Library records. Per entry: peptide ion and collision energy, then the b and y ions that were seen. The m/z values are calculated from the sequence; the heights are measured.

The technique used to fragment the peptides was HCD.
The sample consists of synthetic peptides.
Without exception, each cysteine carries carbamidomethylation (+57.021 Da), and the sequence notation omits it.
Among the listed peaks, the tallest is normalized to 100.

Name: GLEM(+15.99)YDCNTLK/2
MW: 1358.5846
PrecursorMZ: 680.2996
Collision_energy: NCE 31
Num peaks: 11
147.113 43 y1
171.113 51 b2
260.197 7 y2
300.155 28 b3
447.191 11 b4
595.247 7 y9++
635.318 38 y5
750.345 87 y6
913.408 100 y7
1060.444 30 y8
1189.486 12 y9

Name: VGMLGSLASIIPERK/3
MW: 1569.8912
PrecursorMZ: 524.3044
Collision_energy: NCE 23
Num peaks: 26
147.113 1 y1
157.097 11 b2
265.158 3 y4++
288.138 21 b3
303.214 1 y2
321.700 1 y5++
401.222 9 b4
421.758 2 y7++
457.277 3 y8++
458.243 1 b5
513.819 3 y9++
529.309 24 y4
557.335 9 y10++
585.846 100 y11++
642.388 73 y12++
642.393 73 y5
658.359 1 b7
707.908 37 y13++
729.396 1 b8
736.419 88 y14++
755.477 2 y6
816.428 1 b9
842.509 4 y7
913.547 3 y8
929.512 2 b10
1026.631 1 y9

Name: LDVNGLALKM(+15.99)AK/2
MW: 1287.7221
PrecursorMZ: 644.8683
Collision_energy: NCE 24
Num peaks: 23
147.113 7 y1
218.150 7 y2
229.118 15 b2
328.187 10 b3
365.185 10 y3
424.257 6 y8++
442.230 9 b4
481.279 31 y9++
493.280 13 y4
499.251 7 b5
530.813 100 y10++
588.326 26 y11++
606.364 14 y5
612.335 7 b6
677.401 38 y6
683.372 6 b7
790.486 10 y7
796.456 3 b8
847.507 27 y8
961.550 26 y9
1060.618 5 y10
1071.587 5 b10
1142.624 8 b11

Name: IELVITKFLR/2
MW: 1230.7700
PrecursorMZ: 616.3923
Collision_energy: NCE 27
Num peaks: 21
175.119 7 y1
243.134 71 b2
288.203 3 y2
356.218 57 b3
389.253 7 y6++
435.271 13 y3
438.787 18 y7++
455.286 31 b4
495.329 100 y8++
559.850 40 y9++
563.366 14 y4
568.370 6 b5
664.414 53 y5
669.418 2 b6
777.498 84 y6
797.513 1 b7
876.567 45 y7
944.582 2 b8
989.651 46 y8
1057.666 2 b9
1118.693 8 y9

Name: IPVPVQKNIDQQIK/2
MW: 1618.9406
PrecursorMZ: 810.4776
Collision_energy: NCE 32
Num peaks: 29
147.113 6 y1
211.144 38 b2
260.197 6 y2
310.213 16 b3
388.255 1 y3
407.265 3 b4
506.334 3 b5
516.314 14 y4
557.814 5 y9++
607.349 3 y10++
631.341 7 y5
634.392 3 b6
655.875 100 y11++
680.883 5 b12++
705.409 11 y12++
737.425 3 b13++
744.425 4 y6
753.936 20 y13++
762.487 1 b7
858.468 16 y7
876.530 1 b8
986.563 12 y8
989.614 2 b9
1104.641 6 b10
1114.621 8 y9
1213.690 5 y10
1310.743 39 y11
1360.758 1 b12
1409.811 6 y12

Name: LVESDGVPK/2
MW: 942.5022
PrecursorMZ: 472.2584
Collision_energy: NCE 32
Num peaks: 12
147.113 14 y1
213.160 38 b2
244.166 100 y2
258.145 2 y5++
342.202 3 b3
400.255 10 y4
415.716 3 y8++
515.282 3 y5
601.283 2 b6
602.314 25 y6
731.357 99 y7
830.425 22 y8

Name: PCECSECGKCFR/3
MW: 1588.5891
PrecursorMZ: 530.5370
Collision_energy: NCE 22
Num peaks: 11
175.119 13 y1
258.091 28 b2
387.133 6 b3
414.186 21 y6++
482.218 10 y3
522.224 5 y8++
602.239 19 y9++
666.760 95 y10++
746.775 100 y11++
763.239 10 b6
827.365 6 y6

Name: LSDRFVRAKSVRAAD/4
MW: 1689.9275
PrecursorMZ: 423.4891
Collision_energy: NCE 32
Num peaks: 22
134.045 2 y1
201.123 1 b2
205.082 1 y2
407.235 1 y11+++
409.230 1 y8++
420.579 1 b11+++
432.220 1 y4
459.269 7 y12+++
472.613 1 b12+++
487.281 1 y9++
496.292 1 b13+++
497.611 7 y13+++
519.971 1 b14+++
526.622 100 y14+++
531.289 1 y5
536.815 1 y10++
537.314 2 b9++
610.349 1 y11++
618.321 2 y6
619.320 1 b5
746.416 1 y7
817.453 1 y8

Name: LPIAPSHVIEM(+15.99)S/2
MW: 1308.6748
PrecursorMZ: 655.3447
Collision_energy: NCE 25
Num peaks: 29
106.050 1 y1
211.144 36 b2
253.085 27 y2
324.228 20 b3
358.708 1 b7++
382.128 21 y3
395.265 33 b4
408.242 4 b8++
458.216 4 y8++
464.784 3 b9++
492.318 1 b5
493.734 1 y9++
495.212 10 y4
529.306 17 b10++
550.276 5 y10++
579.350 1 b6
594.280 3 y5
598.803 100 y11++
602.823 46 b11++
716.409 4 b7
731.339 2 y6
815.477 15 b8
818.371 2 y7
915.424 45 y8
928.561 24 b9
986.461 30 y9
1057.604 16 b10
1099.545 20 y10
1196.598 3 y11

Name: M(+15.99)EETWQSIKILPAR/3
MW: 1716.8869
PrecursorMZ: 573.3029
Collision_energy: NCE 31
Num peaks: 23
172.108 2 y3++
175.119 24 y1
228.650 1 y4++
246.156 2 y2
277.085 27 b2
343.209 58 y3
349.240 23 y6++
405.782 3 y7++
406.128 17 b3
449.298 20 y8++
456.293 52 y4
507.176 3 b4
513.327 30 y9++
569.377 70 y5
606.367 42 y10++
631.808 2 b10++
656.890 83 y11++
697.472 58 y6
721.412 100 y12++
785.933 30 y13++
810.556 12 y7
897.588 31 y8
1025.647 11 y9

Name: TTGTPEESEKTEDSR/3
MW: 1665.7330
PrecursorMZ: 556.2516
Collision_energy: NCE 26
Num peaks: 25
203.103 21 b2
260.124 2 b3
262.151 14 y2
304.138 1 y5++
361.172 5 b4
368.185 1 y6++
377.178 1 y3
476.223 1 y8++
506.221 1 y4
540.744 2 y9++
605.265 1 y10++
607.268 2 y5
645.788 1 b12++
653.792 61 y11++
703.302 1 b13++
704.315 8 y12++
716.310 1 b7
732.826 100 y13++
735.363 1 y6
783.350 11 y14++
864.406 1 y7
951.438 1 y8
1080.480 1 y9
1209.523 1 y10
1306.576 1 y11